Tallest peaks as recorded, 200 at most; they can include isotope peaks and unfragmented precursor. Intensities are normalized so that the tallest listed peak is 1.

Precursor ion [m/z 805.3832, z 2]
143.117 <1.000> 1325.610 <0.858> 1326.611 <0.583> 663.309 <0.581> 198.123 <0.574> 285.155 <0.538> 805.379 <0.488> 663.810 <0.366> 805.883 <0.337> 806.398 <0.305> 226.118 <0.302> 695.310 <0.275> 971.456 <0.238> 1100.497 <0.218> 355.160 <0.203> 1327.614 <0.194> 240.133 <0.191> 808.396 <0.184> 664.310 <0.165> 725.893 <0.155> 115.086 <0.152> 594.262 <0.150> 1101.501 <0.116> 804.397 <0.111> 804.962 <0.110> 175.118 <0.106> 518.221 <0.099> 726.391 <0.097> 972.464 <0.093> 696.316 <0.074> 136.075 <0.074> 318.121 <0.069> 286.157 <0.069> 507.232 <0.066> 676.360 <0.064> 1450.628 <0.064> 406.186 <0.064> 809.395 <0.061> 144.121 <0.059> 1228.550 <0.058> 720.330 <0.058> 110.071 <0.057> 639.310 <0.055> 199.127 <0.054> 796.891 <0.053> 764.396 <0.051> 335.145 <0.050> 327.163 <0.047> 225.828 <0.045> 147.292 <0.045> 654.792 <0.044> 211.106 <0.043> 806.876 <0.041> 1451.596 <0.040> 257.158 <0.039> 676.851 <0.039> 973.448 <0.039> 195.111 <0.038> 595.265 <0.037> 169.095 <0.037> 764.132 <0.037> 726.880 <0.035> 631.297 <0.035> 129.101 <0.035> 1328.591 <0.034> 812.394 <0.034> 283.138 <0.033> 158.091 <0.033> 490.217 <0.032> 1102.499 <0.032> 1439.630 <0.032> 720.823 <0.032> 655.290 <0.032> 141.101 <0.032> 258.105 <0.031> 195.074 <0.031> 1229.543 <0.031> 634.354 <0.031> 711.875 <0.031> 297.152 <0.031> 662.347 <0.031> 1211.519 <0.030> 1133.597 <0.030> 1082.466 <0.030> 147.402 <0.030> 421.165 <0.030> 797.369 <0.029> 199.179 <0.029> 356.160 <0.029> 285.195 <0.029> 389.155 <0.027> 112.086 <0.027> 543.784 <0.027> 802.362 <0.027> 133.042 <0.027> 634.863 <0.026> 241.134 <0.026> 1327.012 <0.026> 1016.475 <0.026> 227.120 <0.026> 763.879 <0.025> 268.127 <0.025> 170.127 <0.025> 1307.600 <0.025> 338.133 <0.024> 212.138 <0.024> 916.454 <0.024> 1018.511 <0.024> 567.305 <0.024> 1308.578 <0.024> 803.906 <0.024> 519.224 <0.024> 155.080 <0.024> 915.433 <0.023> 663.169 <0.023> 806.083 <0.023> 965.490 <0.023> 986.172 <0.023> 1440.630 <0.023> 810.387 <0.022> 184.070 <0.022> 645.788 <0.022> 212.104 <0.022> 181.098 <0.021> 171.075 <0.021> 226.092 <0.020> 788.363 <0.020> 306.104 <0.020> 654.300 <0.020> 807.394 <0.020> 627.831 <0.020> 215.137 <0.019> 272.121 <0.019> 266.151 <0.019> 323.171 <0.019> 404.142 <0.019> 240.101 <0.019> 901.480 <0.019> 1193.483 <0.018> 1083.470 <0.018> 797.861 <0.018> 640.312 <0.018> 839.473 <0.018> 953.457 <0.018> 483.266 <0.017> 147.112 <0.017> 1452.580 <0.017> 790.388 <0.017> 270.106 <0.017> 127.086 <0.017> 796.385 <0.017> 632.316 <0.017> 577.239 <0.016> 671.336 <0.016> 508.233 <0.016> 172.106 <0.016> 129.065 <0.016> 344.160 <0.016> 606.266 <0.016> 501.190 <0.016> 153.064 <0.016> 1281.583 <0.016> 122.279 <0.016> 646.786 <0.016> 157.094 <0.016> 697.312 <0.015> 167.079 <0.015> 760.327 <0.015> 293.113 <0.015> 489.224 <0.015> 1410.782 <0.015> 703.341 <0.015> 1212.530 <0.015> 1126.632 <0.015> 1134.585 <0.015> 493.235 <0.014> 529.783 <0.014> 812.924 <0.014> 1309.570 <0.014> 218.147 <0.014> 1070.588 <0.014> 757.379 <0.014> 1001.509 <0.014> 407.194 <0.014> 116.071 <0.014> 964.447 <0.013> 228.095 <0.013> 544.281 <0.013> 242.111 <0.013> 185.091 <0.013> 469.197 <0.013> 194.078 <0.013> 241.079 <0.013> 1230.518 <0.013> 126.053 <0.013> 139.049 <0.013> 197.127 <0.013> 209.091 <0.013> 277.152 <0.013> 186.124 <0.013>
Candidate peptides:
#1 (cam)-LNPQEYLTSTAC(cam)R	0.75
Measured neutral mass: 1608.752 Da
Peak identities:
112.086  imm R-NH3
133.042  imm C(cam)
136.075  imm Y
143.117  a1
144.121  a1 isotope
158.091  y1-NH3
175.118  y1
197.127  int. LT-H2O
198.123  int. PQ-CO
199.127  int. PQ-CO isotope
212.104  int. NP
215.137  int. LT
226.118  int. PQ
227.120  int. PQ isotope
257.158  a2
258.105  int. QE
268.127  b2-NH3
277.152  int. YL
285.155  b2
286.157  b2 isotope
293.113  int. EY
318.121  y2-NH3
335.145  y2
355.160  int. PQE
356.160  int. PQE isotope
389.155  y3-NH3
406.186  y3
489.224  y4-H2O
493.235  b4-NH3
507.232  y4
508.233  y4 isotope
518.221  int. PQEY
519.224  int. PQEY isotope
577.239  y5-NH3
594.262  y5
595.265  y5 isotope
606.266  y10-NH3^2
639.310  b5
640.312  b5 isotope
654.300  y11-H2O^2
654.792  y11-NH3^2
655.290  y11-NH3^2 isotope
663.309  y11^2
663.810  y11^2 isotope
664.310  y11^2 2nd isotope
695.310  y6
696.316  y6 isotope
720.330  y12^2
790.388  y7-H2O
796.385  parent-H2O^2
802.362  b6
805.379  parent^2
805.883  parent^2 isotope
808.396  y7
809.395  y7 isotope
953.457  y8-H2O
971.456  y8
972.464  y8 isotope
1100.497  y9
1101.501  y9 isotope
1102.499  y9 2nd isotope
1211.519  y10-NH3
1212.530  y10-NH3 isotope
1228.550  y10
1307.600  y11-H2O
1308.578  y11-NH3
1309.570  y11-NH3 isotope
1325.610  y11
1326.611  y11 isotope
1327.614  y11 2nd isotope

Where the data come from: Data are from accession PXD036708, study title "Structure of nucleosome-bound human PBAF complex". The material is from Homo sapiens. Experimental condition: strain: Expi293F; material: purified recombinant PBAF complex bound to acetylated nucleosome; treatment: DSS cross-linking with ADP-BeF3. The enzyme used for digestion was trypsin. Instrument: Q Exactive (fragmentation by HCD).